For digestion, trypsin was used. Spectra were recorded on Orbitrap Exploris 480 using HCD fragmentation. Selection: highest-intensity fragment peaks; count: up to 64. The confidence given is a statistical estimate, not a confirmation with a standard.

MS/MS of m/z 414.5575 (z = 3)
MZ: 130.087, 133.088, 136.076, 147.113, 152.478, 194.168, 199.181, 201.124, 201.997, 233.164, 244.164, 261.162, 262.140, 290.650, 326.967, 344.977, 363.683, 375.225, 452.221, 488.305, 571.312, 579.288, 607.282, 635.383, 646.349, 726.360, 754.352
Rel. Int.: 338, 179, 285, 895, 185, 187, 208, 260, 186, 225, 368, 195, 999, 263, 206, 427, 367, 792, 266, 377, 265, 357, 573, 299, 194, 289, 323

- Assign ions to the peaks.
  262.140 y2, 147.113 y1, 375.225 y3, 607.282 b5, 488.305 y4, 579.288 a5, 130.087 y1-NH3, 754.352 b6, 635.383 y5, 726.360 a6, 136.076 immonium Y, 233.164 int. FL-CO, 261.162 int. FL

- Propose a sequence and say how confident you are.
  TDRYAFLLDK (near certain, 98%)

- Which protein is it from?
  Proto-oncogene vav (Vav1, P27870), residues 420 to 429.

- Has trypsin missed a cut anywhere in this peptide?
  Cleavage was missed after R3, for a total of 1.

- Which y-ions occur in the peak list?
  y1, y2, y3, y4 and y5.